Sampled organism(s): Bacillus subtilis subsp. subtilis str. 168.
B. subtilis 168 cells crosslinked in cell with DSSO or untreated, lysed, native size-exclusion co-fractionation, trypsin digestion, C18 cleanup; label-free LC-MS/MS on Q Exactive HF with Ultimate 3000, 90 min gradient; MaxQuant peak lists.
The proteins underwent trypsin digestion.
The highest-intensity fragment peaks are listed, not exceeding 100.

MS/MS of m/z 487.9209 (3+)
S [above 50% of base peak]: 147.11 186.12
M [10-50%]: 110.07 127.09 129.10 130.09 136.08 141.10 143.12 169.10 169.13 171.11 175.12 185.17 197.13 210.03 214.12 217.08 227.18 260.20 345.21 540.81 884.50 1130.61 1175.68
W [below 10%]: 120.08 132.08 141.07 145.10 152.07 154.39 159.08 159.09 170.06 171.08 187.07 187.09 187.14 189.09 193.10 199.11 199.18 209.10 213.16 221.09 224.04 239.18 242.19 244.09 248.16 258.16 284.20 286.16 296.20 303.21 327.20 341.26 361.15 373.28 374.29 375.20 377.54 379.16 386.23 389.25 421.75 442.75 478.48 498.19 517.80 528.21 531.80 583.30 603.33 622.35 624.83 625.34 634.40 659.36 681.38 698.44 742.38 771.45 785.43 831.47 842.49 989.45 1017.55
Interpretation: NVADGYAHNFLIK, 99%
PTMs: none
Error: -0.2 ppm
Bonds covered: 8 of 12
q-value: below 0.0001
Protein match: Large ribosomal subunit protein bL9 (rplI, P37437)
Taxon: Bacillus subtilis
Residues whose order the peaks leave open: N1-V2, A3-D4, G5-Y6, N9-F10
Labelled peaks:
ion	m/z
imm. H	110.07
imm. F	120.08
y1-H2O	129.10
y1-NH3	130.09
imm. Y	136.08
y1	147.11
a2	186.12
y3²⁺	187.14
b2	214.12
y2-H2O	242.19
int(ADG)	244.09
y2	260.20
y3	373.28
int(NFL)	375.20
y6²⁺	386.23
y7²⁺	421.75
y9²⁺	531.80
y11²⁺	624.83
y5	634.40
y6	771.45
y7	842.49